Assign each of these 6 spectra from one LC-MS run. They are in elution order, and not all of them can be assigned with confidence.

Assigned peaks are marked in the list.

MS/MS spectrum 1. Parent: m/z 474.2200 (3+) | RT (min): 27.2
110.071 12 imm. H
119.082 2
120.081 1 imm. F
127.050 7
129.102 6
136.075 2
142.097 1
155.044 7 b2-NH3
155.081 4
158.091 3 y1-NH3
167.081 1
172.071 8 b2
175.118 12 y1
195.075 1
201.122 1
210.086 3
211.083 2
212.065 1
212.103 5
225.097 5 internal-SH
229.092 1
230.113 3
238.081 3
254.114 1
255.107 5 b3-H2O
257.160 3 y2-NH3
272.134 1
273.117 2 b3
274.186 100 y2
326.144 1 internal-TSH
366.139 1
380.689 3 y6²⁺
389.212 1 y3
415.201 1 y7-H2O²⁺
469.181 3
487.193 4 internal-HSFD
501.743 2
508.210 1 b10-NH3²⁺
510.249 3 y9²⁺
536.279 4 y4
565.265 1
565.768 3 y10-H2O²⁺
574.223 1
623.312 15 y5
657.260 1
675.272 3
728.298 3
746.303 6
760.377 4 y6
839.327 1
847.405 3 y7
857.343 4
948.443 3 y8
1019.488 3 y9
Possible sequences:
1. GNTQ[Deamidated]ATSHSFDVR, probability 75%
2. GNTQATSHSFDVR at M+1, probability 20%
Source protein: Protein odr-4 homolog (ODR4, Q5SWX8) | Organism: Homo sapiens

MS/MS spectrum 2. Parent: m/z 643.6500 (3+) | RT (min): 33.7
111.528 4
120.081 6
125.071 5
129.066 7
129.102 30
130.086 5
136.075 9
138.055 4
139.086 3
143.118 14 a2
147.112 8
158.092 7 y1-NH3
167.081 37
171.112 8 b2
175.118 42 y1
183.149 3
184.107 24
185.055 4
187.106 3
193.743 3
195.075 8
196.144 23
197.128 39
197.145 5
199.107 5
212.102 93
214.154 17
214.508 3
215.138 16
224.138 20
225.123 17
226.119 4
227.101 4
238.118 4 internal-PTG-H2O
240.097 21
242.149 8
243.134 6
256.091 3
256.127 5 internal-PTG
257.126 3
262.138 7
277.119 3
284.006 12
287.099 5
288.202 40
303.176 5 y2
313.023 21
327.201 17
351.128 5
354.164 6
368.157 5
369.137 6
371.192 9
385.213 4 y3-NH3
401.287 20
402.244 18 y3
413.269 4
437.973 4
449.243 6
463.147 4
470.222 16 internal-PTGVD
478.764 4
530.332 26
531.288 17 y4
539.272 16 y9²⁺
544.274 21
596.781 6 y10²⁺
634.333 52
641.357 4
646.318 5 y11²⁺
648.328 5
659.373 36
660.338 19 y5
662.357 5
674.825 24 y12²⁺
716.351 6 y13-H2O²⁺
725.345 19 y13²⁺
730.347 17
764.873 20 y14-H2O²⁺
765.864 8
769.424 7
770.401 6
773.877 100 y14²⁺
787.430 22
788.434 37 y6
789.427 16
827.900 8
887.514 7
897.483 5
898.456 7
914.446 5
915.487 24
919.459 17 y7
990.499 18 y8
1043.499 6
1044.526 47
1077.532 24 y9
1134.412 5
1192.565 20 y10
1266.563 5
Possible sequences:
1. VAPN[Deamidated]PTGVDSAMKEEVQR, probability 95%
Elemental formula: C80H133N23O30S | Theoretical neutral mass: 1927.9309 Da | Precursor error: -1.4 ppm | Intensity explained: 33% | Source protein: Epidermal growth factor-like protein 7 (EGFL7, Q9UHF1) | Organism: Homo sapiens

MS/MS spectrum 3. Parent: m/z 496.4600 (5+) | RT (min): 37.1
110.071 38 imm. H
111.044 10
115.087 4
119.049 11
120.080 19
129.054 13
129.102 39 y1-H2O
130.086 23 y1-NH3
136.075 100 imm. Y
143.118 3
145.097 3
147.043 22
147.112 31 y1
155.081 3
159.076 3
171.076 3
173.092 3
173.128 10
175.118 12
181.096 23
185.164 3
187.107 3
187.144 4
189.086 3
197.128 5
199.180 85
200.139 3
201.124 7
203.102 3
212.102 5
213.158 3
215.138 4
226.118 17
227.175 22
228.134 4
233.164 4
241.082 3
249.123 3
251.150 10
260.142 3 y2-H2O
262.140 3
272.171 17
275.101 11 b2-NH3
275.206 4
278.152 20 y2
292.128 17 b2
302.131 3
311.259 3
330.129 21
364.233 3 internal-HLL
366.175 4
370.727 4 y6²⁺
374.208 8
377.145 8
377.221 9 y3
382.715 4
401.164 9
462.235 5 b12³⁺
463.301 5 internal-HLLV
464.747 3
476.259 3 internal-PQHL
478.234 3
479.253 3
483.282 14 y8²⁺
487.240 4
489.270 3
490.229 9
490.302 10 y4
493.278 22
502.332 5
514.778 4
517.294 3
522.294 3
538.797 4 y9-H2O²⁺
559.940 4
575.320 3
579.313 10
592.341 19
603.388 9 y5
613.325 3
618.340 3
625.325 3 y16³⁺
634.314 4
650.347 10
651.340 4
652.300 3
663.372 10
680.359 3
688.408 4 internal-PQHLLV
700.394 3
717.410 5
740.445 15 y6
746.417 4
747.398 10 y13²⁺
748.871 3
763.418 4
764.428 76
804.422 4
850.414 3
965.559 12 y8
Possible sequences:
1. YQLSIHKN[Deamidated]PNTSEPQHLLVMK, probability 80%
2. YQLSIHKNPN[Deamidated]TSEPQHLLVMK, probability 15%
3. YQLSIHKNPNTSEPQHLLVMK at M+1, probability 5%
Source protein: Sodium/potassium-transporting ATPase subunit alpha-1 (ATP1A1, P05023) | Organism: Homo sapiens

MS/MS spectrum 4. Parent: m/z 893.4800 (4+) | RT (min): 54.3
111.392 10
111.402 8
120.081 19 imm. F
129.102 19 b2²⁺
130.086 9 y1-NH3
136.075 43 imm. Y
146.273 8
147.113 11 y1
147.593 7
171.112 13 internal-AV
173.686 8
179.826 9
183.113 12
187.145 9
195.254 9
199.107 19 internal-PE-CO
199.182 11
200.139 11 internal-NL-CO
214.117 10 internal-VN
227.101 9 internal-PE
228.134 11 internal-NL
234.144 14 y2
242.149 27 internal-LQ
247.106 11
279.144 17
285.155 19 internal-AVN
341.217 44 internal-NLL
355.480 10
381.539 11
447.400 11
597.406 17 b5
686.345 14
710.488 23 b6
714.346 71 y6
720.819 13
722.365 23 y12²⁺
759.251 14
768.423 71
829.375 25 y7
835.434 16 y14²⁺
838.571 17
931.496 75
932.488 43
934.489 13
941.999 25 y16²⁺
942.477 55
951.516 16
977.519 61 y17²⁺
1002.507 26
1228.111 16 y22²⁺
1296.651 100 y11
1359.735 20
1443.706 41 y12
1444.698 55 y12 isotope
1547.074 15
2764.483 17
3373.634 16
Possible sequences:
1. KKNLLLQYNSGEDLAVNIIFPEKIDMTTFSK at M+1, probability 75%
2. KKNLLLQYN[Deamidated]SGEDLAVNIIFPEKIDMTTFSK, probability 10%
3. KKNLLLQ[Deamidated]YNSGEDLAVNIIFPEKIDMTTFSK, probability 5%
Source protein: Protein delta homolog 1 (DLK1, P80370) | Organism: Homo sapiens

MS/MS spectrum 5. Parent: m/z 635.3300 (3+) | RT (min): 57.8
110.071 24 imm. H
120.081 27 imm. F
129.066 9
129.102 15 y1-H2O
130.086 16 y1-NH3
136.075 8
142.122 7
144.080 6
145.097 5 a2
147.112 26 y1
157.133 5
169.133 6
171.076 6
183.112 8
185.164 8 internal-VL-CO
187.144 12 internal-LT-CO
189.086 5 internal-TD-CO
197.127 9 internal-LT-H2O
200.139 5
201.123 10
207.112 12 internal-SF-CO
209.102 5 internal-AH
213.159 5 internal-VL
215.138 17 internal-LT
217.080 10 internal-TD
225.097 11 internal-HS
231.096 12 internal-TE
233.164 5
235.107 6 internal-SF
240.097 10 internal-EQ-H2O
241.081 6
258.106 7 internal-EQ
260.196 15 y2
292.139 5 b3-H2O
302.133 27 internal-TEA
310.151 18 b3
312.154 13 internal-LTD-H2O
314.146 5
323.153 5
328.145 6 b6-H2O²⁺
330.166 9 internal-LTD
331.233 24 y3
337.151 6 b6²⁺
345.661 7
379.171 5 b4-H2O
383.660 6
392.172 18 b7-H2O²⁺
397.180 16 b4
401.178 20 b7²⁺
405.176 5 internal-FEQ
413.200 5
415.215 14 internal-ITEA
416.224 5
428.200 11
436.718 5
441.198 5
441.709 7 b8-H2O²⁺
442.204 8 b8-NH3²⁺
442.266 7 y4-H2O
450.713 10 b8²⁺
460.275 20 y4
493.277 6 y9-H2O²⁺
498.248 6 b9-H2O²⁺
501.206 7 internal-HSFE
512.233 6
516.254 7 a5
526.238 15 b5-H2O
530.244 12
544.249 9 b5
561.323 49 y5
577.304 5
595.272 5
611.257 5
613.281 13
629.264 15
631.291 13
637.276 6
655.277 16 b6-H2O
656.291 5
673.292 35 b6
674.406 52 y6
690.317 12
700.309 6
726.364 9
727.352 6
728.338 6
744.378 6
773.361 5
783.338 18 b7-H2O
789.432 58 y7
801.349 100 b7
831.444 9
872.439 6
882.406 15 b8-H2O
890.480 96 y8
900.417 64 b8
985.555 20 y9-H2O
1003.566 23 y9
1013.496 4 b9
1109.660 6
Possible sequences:
1. TAHSFEQVLTDITEAIK at M+1, probability 90%
Elemental formula: C84H135N21O29 | Theoretical neutral mass: 1901.9735 Da | Intensity explained: 79%

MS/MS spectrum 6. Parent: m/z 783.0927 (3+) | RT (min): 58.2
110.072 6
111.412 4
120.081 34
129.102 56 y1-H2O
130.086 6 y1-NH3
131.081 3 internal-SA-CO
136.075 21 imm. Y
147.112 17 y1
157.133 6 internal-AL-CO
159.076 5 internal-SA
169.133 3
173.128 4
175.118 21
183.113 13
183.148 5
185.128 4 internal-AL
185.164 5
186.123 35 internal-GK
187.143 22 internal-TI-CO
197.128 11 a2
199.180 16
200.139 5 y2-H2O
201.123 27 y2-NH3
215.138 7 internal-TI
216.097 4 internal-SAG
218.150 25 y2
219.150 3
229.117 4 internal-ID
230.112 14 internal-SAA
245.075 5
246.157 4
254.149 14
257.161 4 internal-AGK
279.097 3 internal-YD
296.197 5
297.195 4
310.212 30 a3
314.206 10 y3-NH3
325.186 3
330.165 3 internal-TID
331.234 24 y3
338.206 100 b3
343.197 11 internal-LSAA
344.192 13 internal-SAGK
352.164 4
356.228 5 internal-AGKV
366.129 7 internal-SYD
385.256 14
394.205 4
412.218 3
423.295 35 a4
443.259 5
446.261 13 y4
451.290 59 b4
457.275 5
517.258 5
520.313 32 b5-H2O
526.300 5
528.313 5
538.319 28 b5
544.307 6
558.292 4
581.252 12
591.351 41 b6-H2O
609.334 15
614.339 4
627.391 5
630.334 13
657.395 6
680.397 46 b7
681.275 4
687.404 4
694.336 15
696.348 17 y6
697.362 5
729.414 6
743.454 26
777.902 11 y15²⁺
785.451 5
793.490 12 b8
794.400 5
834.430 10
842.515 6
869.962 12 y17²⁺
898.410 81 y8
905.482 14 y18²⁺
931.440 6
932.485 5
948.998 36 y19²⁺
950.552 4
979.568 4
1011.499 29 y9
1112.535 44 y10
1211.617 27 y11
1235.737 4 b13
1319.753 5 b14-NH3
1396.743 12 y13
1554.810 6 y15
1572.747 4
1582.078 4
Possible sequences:
1. [Gln->pyro-Glu]-QLLLSAALSAGKVTIDSSYDIAK, probability 99%
Elemental formula: C105H175N25O35 | Theoretical neutral mass: 2346.2682 Da | Precursor error: -5.1 ppm | Intensity explained: 73% | Source protein: Chitinase-3-like protein 1 (CHI3L1, P36222) | Organism: Homo sapiens

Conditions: Origin (species): Homo sapiens. The peptides come from proteins digested with trypsin. Fragmentation: HCD.